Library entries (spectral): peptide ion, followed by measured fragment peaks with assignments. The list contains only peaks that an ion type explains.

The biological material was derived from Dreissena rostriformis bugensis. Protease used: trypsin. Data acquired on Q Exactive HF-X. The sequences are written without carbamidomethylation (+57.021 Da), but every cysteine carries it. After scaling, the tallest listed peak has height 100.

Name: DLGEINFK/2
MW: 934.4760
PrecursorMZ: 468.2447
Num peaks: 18
102.06 4 Imm-E
120.08 35 Imm-F
129.10 16 y1-H2O
130.09 6 y1-NH3
143.12 31 int LG-CO
147.11 12 y1
171.11 10 int LG
187.07 5 int GE
200.14 6 int IN-CO
201.12 100 a2
228.13 11 int IN
229.12 8 b2
294.18 12 y2
300.16 6 int LGE
391.20 8 y3-NH3
408.22 13 y3
521.31 10 y4
707.37 28 y6
Conf.: 0.99

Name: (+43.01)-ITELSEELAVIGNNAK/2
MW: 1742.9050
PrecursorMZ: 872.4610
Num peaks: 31
129.10 25 a1
147.11 9 y1
157.10 22 b1
201.12 11 y2-NH3
213.09 10 int TE-H2O
231.10 27 int TE
240.13 42 b2-H2O
258.15 22 b2
332.19 9 y3
344.18 18 int TEL
369.18 76 b3-H2O
387.19 84 b3
446.23 22 y4
459.21 11 int ELSE
486.23 11 y5-NH3
500.27 62 b4
503.26 100 y5
569.29 16 b5-H2O
587.30 11 b5
599.32 11 y6-NH3
616.34 70 y6
698.33 21 b6-H2O
715.41 52 y7
786.45 52 y8
845.39 25 b7
899.53 21 y9
958.47 10 b8
1028.57 18 y10
1157.61 18 y11
1244.65 32 y12
1357.72 10 y13
Conf.: 0.90

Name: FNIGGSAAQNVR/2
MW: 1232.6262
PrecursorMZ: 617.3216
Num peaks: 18
120.08 54 Imm-F
175.12 13 y1
200.14 10 int NI-CO
228.13 8 int NI
230.11 7 int SAA
234.12 11 a2
245.09 13 b2-NH3
262.12 79 b2
388.23 5 y3
516.29 6 y4
587.33 13 y5
658.36 14 y6
745.39 13 y7
802.41 26 y8
841.43 5 y9-H2O
842.41 5 y9-NH3
859.44 100 y9
972.52 32 y10
Conf.: 0.99